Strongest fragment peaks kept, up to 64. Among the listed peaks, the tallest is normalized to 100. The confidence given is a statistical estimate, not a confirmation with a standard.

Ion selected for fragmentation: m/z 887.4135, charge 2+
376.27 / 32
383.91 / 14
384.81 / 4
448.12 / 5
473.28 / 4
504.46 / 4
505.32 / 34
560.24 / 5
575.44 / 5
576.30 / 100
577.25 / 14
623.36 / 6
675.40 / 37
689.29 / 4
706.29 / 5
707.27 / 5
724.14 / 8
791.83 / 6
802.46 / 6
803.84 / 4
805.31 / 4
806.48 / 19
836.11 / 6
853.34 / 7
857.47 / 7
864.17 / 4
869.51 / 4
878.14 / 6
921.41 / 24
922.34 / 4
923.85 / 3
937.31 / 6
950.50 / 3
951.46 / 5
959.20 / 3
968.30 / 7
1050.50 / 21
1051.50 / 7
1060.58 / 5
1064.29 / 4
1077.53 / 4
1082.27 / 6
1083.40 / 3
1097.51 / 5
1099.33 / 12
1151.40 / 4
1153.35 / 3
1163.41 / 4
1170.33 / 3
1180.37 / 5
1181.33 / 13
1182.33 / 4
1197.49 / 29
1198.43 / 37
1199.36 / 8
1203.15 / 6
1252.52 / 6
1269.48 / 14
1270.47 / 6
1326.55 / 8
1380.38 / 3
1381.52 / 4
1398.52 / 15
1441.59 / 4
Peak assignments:
376.27	y1 +K[TMT6plex]
505.32	y2 +E
576.30	y3 +A
675.40	y4 +V
806.48	y5 +M
921.41	y6 +D
1050.50	y7 +E
1197.49	y8 +F
1326.55	y9 +E
1441.59	y10 +D
448.12	b4
724.14	b6 +EF
853.34	b7 +E
968.30	b8 +D
1099.33	b9 +M
1198.43	b10 +V
1269.48	b11 +A
1398.52	b12 +E
560.24	b5-17
706.29	b6-18
1082.27	b9-17
1180.37	b10-18
1181.33	b10-17
1252.52	b11-17
1381.52	b12-17
922.34	y6 isotope
1051.50	y7 isotope
1083.40	b9-17 isotope
1182.33	b10-17 isotope
1199.36	b10 isotope
1270.47	b11 isotope
Plausible peptides: {"FNADEFEDMVAEK[TMT6plex]": 0.99}
Modified residues: a TMT 6/10/11-plex tag on K13
Error: -0.3 ppm
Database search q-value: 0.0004
Organism: Homo sapiens

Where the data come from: The sample analysed here came from Homo sapiens. The study maps the proximity interactomes of the five C9orf72 dipeptide repeat proteins (polyGA, polyGR, polyPR, polyPA, polyGP; 125 repeats) fused to BioID2 and overexpressed in HEK293T cells, compared with BioID2 alone. Biotinylated proteins were pulled down with streptavidin and quantified in triplicate by TMT multiplexing, and the polyGA–VCP interaction was followed up. Recorded for this sample: strain: HEK293T; material: cells; extract: streptavidin pull-down of biotinylated proteins; mixed conditions: BioID2 alone, BioID2-polyGP, -polyGA, -polyPA, -polyGR, -polyPR, pools. Digestion enzyme: trypsin. MS2 spectra: CID, acquired on Orbitrap Fusion Lumos. The fragment scans are low resolution (about ±0.5 m/z).